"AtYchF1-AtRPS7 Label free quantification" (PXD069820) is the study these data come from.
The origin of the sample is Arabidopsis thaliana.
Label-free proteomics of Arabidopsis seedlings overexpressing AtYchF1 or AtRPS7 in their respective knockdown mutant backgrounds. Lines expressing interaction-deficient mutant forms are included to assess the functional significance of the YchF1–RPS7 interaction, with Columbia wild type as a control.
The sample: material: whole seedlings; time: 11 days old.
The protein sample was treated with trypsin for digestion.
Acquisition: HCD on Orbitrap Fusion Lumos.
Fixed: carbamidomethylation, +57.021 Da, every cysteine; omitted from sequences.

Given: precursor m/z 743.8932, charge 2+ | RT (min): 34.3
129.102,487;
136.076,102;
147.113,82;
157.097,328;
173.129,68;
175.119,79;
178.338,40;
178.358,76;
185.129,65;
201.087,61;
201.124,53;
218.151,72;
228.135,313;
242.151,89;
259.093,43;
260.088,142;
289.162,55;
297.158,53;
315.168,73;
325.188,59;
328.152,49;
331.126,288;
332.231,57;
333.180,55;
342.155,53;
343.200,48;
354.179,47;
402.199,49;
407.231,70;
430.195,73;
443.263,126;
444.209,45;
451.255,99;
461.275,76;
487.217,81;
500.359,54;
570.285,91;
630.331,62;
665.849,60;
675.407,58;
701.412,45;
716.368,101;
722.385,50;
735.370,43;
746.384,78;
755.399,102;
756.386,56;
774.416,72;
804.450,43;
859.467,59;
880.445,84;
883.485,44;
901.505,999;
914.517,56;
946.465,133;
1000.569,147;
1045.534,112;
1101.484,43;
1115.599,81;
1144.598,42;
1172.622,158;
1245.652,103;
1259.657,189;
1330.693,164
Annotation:
- y1 +K, 147.113
- y3 +GK, 332.231
- y4 +E, 461.275
- y6 +TI, 675.407
- y7 +E, 804.450
- y8 +P, 901.505
- y8²⁺, 451.255
- y9 +V, 1000.569
- y10 +D, 1115.599
- y11 +G, 1172.622
- y12 +S, 1259.657
- y12²⁺, 630.331
- y13 +A, 1330.693
- y13²⁺, 665.849
- b1 +[+43.0058]-I, 157.097
- b2 +A, 228.135
- b3 +S, 315.168
- b5 +GD, 487.217
- y4-H2O, 443.263
- y8-H2O, 883.485
- b3-H2O, 297.158
- b4-H2O, 354.179
- a1, 129.102
- internal SGD, 260.088
- internal PET, 328.152
- internal ASGD, 331.126
Proposed peptide: [+43.0058]-IASGDVPETIEGKK
Certainty: 85%
Mods: carbamylation on the N-terminus
Elemental formula: C63H107N17O24
Species: Arabidopsis thaliana